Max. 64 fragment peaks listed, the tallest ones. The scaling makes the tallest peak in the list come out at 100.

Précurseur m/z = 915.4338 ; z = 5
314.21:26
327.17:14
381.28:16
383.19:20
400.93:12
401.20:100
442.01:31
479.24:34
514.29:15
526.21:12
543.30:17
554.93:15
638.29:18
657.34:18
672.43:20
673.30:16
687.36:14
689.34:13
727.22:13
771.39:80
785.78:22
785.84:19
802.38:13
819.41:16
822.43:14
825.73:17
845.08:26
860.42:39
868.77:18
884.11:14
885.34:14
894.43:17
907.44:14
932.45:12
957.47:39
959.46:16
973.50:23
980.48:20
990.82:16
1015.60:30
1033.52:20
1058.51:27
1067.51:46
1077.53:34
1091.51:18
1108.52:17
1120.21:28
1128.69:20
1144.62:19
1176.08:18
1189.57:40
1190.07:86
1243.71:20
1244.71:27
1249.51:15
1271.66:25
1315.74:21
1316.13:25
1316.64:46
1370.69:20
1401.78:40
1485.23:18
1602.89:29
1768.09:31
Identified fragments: 860.42: y7, 973.50: y8 +I, 1271.66: y11 +QGL, 1370.69: y23++, 543.30: b5, 657.34: b6 +N, 771.39: b7 +N, 957.47: b8 +W, 479.24: b8++, 673.30: b12++
First choice: RAAPFNNWMEGAMEDLQDMFIVHNIEEIQGLITAHEQFK
Assignment confidence: 60%
Other candidates: -
Neutral mass: 4572.133 Da

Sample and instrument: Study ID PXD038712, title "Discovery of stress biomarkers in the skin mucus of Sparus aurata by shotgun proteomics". Source organism: Sparus aurata. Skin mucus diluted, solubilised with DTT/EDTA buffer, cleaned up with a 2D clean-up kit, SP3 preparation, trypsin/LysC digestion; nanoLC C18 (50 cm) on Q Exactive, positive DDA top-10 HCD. The sample: material: skin mucus; treatment: hypoxia. Protein digestion was performed with trypsin. Data acquired on Q Exactive.